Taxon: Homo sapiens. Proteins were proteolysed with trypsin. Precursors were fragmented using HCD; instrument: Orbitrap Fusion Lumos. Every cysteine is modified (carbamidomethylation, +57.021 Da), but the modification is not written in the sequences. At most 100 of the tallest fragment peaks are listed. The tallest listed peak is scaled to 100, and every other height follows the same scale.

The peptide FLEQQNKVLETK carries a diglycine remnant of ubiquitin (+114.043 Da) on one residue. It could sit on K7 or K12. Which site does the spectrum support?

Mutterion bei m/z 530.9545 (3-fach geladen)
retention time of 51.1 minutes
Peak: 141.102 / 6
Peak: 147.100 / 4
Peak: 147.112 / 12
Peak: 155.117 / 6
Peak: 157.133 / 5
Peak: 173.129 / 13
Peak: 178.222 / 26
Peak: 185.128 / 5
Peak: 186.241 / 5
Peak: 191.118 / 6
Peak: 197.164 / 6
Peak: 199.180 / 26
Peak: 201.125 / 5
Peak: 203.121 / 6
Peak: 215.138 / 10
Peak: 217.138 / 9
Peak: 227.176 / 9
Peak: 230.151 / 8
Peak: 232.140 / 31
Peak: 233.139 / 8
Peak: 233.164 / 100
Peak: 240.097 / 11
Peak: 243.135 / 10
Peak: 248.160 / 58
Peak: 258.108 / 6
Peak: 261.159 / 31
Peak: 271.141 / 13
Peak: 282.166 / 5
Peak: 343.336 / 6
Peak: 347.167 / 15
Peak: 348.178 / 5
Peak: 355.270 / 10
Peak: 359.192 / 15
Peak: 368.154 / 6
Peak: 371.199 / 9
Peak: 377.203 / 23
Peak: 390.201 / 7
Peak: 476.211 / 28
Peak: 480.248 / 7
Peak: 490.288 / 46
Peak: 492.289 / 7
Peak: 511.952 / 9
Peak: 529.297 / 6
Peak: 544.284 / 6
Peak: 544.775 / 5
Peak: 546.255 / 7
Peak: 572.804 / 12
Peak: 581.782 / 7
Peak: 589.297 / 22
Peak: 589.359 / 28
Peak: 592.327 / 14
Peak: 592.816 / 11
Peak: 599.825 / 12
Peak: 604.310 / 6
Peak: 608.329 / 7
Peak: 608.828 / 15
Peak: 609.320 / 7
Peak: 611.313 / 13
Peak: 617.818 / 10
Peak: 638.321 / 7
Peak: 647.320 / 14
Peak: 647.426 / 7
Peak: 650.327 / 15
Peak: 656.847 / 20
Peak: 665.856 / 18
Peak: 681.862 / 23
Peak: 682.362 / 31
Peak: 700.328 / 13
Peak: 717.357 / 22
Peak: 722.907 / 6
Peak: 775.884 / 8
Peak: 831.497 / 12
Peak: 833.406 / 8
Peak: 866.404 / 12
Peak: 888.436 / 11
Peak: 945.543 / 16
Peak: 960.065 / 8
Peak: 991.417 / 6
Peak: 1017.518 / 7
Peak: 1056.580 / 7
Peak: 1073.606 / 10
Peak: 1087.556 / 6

Judged by y2 at 248.160, y4 at 490.288 and y5 at 589.359, the fit is to K7 and not to K12. The modified site is K7, giving FLEQQNK(gg)VLETK.

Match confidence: very strong
Fragment assignments: 147.112 y1; 248.160 y2; 377.203 y3; 490.288 y4; 589.359 y5; 831.497 y6; 945.543 y7; 1073.606 y8; 665.856 y10^2+; 261.159 b2; 390.201 b3; 230.151 y2-H2O; 359.192 y3-H2O; 1056.580 y8-NH3; 592.327 y9-H2O^2+; 592.816 y9-NH3^2+; 656.847 y10-H2O^2+; 233.164 a2